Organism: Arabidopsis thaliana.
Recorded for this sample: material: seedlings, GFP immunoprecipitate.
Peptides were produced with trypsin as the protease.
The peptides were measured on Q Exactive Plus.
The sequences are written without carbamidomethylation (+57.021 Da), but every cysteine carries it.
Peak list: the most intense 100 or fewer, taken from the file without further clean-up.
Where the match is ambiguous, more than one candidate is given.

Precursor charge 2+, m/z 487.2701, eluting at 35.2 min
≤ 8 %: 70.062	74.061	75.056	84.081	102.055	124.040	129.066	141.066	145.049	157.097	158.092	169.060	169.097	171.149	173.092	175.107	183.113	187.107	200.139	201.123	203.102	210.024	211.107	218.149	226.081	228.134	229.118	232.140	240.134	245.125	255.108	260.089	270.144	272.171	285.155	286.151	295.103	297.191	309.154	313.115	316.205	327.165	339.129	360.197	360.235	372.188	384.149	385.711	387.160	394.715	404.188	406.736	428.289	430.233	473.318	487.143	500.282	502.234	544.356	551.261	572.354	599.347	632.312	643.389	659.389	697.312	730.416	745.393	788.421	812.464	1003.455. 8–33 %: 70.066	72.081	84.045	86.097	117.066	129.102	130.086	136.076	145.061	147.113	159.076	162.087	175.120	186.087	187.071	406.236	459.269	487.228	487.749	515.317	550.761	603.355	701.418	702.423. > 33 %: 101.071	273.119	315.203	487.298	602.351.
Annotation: 315.203 y3 | 101.071 imm Q | 602.351 y6 | 273.119 b3 | 701.418 y7 | 145.061 b2 | 70.066 imm P | 406.236 y8-18(2+) | 147.113 y1 | 84.045 imm Q-17 | 86.097 imm L/I | 130.086 y1-17 | 129.102 y1-18 | 186.087 int GQ | 72.081 imm V | 117.066 a2 | 515.317 y5 | 702.423 y7 13C | 603.355 y6 13C | 316.205 y3 13C | 218.149 y2 | 201.123 y2-17 | 84.081 imm K-17 | 428.289 y4 | 297.191 y3-18 | 406.736 y8-18(2+) 13C | 372.188 b4 | 169.097 int PA | 200.139 y2-18 | 245.125 a3 | 187.107 int VS | 158.092 int GQ-28 | 255.108 b3-18 | 228.134 int QV | 285.155 int GQV
Proposed sequence: SGQVSSLPAK
Estimated probability: 0.99
Modified residues: none
Molecular formula: C41H72N12O15
Theoretical neutral mass: 972.5240 Da
Precursor error: +1.7 ppm
Matched intensity: 58%
Organism: Arabidopsis thaliana
Neutral mass: 972.526 Da
Probable co-eluting peptide: DAEDAIKGR, charge 2, m/z 487.75; its peaks: 175.120 y1 | 187.071 b2 | 232.140 y2 | 360.235 y3 | 473.318 y4 | 544.356 y5 | 788.421 y7